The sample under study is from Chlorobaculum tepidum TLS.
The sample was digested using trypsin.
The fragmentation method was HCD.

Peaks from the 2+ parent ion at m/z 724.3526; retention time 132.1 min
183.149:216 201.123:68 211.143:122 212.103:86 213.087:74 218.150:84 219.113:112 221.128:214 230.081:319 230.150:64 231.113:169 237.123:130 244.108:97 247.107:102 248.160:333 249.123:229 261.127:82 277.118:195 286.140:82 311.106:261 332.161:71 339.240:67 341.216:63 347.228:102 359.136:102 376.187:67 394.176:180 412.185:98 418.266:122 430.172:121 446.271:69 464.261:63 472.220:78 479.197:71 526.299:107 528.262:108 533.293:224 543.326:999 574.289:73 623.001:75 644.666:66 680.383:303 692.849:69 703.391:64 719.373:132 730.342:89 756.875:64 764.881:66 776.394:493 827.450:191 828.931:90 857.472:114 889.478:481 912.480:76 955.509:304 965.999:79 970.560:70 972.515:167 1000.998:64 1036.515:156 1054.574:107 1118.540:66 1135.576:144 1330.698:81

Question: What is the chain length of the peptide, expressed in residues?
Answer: The peptide is 12 residues long.

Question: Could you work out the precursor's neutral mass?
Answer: The m/z less the proton mass (1.00728), all multiplied by 2, is 1446.691 Da.

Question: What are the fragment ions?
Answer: 248.160 -> y2; 347.228 -> y3; 418.266 -> y4; 533.293 -> y5; 719.373 -> y6; 776.394 -> y7; 889.478 -> y8; 1036.515 -> y9; 249.123 -> b2; 412.185 -> b3; 230.150 -> y2-H2O; 972.515 -> y9-CH4SO; 1135.576 -> y10-CH4SO; 231.113 -> b2-H2O; 394.176 -> b3-H2O; 221.128 -> a2; 286.140 -> internal-DAV; 359.136 -> internal-GWD; 430.172 -> internal-GWDA; 472.220 -> internal-LGWD

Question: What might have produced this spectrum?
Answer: {"FTYM[Oxidation]LGWDAVTK": "99%"}

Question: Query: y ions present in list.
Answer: y2, y3, y4, y5, y6, y7, y8 and y9.

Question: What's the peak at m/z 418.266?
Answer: The ion y4 gives the peak at m/z 418.266; it corresponds to the last 4 residues (AVTK), charge 1+.